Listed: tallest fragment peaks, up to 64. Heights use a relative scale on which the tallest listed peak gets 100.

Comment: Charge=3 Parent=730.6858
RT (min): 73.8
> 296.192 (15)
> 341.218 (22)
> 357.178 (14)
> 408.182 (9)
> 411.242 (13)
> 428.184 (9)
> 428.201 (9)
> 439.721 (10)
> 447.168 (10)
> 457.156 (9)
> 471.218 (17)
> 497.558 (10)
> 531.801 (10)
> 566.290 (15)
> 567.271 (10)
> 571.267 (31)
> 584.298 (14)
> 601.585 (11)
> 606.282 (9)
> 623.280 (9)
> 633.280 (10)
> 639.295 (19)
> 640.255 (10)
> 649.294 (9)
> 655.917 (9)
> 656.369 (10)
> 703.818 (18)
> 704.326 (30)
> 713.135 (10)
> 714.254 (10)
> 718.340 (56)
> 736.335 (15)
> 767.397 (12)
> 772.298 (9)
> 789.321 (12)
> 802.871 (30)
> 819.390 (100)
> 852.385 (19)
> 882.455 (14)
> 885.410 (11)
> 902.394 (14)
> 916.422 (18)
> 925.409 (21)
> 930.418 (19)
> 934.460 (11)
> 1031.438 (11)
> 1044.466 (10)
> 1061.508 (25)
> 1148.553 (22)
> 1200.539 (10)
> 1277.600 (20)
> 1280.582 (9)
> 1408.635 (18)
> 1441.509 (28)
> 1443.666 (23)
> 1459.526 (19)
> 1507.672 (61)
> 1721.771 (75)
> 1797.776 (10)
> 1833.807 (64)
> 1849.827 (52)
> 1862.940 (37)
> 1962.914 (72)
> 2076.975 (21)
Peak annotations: {"y3 +VHR": 411.242, "y4 +C(cam)": 571.267, "y5 +F": 718.340, "y6 +T": 819.390, "y8 +EL": 1061.508, "y9 +S": 1148.553, "y10 +E": 1277.600, "y10^2": 639.295, "y11^2 +E": 703.818, "y12 +T": 1507.672, "y14 +DV": 1721.771, "y15 +Q": 1849.827, "y15^2": 925.409, "y16 +I": 1962.914, "y17 +N": 2076.975, "b3 +INI": 341.218, "b5 +QD": 584.298, "y8-NH3": 1044.466, "y14-H2O^2": 852.385, "y15-H2O^2": 916.422, "b5-H2O": 566.290, "b5-NH3": 567.271, "b7-NH3": 767.397, "int IQD": 357.178, "int TEES": 447.168, "int NIQD": 471.218, "y11^2+i": 704.326}
Plausible peptides:
* INIQDVTEESELTFC(cam)VHR [high]
Mods: carbamidomethylation on C15
Molecular formula: C93H148N26O33S
Calculated monoisotopic mass: 2189.0423 Da
Precursor mass error: -3.1 ppm
Intensity explained: 59%
Bonds covered: 14 of 17
Protein match: Galectin-3-binding protein A-like (LOC113047550, A0A6P6JXY7)
Measured neutral mass: 2189.036 Da
Stretches of unproven order: E11-L12, V16-R18

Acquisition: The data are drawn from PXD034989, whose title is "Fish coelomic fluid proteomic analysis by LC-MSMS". Digestion: trypsin. Tandem mass spectra were obtained on timsTOF Pro.